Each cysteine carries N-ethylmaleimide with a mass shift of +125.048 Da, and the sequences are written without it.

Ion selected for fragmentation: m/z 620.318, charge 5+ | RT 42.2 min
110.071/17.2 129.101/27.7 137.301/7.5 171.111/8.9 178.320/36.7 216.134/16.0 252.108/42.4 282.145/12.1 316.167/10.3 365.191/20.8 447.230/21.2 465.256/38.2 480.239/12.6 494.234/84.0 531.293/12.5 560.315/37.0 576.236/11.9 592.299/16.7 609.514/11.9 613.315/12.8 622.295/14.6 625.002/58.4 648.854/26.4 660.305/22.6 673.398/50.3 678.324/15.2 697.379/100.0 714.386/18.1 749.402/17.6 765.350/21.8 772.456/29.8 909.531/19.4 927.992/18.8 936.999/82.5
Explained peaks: 447.230 [y4] | 560.315 [y5] | 673.398 [y6] | 909.531 [y8] | 648.854 [y12 2+] | 697.379 [y13 2+] | 465.256 [y13 3+] | 531.293 [y15 3+] | 936.999 [y18 2+] | 625.002 [y18 3+] | 749.402 [y22 3+] | 252.108 [b2] | 365.191 [b3] | 494.234 [b4] | 678.324 [b6] | 765.350 [b7] | 927.992 [y18-H2O 2+] | 660.305 [b6-H2O] | 171.111 [LG internal] | 216.134 [SK internal] | 282.145 [PPS internal] | 622.295 [PNTATH internal] | 110.071 [imm. H]
Ranked matches:
- NHLEPSSSSASKPPSPTPNTATHVILGTNR (firm)
Mods: none
Elemental formula: C131H213N41O46
Calculated monoisotopic mass: 3096.5588 Da
Intensity explained: 79%
Bonds covered: 14 of 29
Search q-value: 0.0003
Protein match: BY PROTMAP: gi|472586802|gb|EMS24321.1| BRCT domain protein Brc1 [Rhodosporidium toruloides NP11] gi|647398214|emb|CDR41900.1| RHTO0S06e07624g1_1 [Rhodosporidium toruloides] (FGENESH: predicted gene_3.485, A0A0K3CBA2)
Protein's organism: Rhodotorula toruloides
Precursor neutral mass: 3096.554 Da
Order not shown by the fragments: N1-H2, P5-S6, S9-K12, P13-S15, P16-T17, N19-T22, H23-V24, G27-R30

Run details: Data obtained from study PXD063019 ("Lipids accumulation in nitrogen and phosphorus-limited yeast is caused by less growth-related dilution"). Species listed for the study: Yarrowia lipolytica and Rhodotorula toruloides. The sample: strain: IFO0880; material: cells; method: label-free data-dependent acquisition, Orbitrap Fusion Lumos. Digestion protease: trypsin. Ions fragmented via HCD.